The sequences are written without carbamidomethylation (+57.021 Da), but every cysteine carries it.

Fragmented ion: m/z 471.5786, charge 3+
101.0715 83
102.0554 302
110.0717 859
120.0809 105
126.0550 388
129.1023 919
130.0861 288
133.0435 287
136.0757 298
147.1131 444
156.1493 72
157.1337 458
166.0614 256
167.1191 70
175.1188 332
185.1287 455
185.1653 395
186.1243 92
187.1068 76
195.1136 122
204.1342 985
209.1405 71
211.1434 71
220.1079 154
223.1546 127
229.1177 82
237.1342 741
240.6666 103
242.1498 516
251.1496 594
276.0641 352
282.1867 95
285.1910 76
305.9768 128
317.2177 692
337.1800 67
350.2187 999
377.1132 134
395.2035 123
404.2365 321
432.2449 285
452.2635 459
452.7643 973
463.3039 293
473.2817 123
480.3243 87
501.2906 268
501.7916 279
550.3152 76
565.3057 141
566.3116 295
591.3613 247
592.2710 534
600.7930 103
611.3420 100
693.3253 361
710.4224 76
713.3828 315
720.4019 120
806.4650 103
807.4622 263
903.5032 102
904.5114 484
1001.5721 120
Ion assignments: 147.1131 is y1 +K, 204.1342 is y2 +G, 317.2177 is y3 +L, 432.2449 is y4 +D, 592.2710 is y5 +C, 693.3253 is y6 +T, 600.7930 is y10²⁺, 350.2187 is b3 +IVH, 463.3039 is b4 +L, 591.3613 is b5 +Q, 720.4019 is b6 +E, 129.1023 is y1-H2O, 130.0861 is y1-NH3, 186.1243 is y2-H2O, 187.1068 is y2-NH3, 185.1653 is a2, 377.1132 is internal TCD, 101.0715 is imm Q, 102.0554 is imm E, 110.0717 is imm H, 133.0435 is imm C(cam)
Matches:
  IVHLQETCDLGK	99%
Modifications: only the fixed ones; Elemental formula: C60H101N17O20S; Precursor error: +0.7 ppm; Matched intensity: 45%; Neutral mass: 1411.714 Da; Stretches of unproven order: I1-V2

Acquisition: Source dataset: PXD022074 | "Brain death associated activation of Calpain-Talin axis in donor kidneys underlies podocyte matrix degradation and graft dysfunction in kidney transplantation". Sample source (organism): Homo sapiens. Protein digestion was performed with trypsin. The peptides were measured on Q Exactive HF.